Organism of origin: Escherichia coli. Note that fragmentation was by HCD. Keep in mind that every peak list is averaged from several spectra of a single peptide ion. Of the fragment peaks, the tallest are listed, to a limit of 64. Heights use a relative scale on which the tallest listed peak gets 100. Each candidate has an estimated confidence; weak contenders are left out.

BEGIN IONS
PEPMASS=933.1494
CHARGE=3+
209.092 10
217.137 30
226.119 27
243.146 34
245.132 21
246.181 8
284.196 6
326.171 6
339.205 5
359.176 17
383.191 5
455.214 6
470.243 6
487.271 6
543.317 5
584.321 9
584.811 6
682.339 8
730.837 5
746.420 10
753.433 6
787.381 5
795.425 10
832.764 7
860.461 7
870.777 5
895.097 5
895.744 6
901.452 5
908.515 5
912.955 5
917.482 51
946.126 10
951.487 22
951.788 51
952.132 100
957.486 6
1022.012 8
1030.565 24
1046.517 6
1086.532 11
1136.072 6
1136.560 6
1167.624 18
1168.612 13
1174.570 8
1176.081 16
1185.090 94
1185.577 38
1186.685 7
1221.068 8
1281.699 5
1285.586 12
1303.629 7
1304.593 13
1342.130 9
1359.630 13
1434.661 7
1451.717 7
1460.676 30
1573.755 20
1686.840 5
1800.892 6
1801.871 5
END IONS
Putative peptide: MLNKPVEELNIITC(+31.99)HLGNGGSVSAIR
Certainty: 90%
Modified residues: dioxidation on C14
Chemical formula: C118H201N35O39S2
Calculated mass: 2796.4262 Da
Residues whose order the peaks leave open: M1-L2, V6-N10, I12-C14, G19-R26
Marked peaks:
746.420 → y8
860.461 → y9
917.482 → y10
1030.565 → y11
1167.624 → y12
245.132 → b2
359.176 → b3
487.271 → b4
584.321 → b5
1168.612 → b10
584.811 → b10 2+
1281.699 → b11
1285.586 → y13-NH3
470.243 → b4-NH3
1046.517 → b19-NH3 2+
217.137 → a2
326.171 → internal PVE
455.214 → internal PVEE
682.339 → internal PVEELN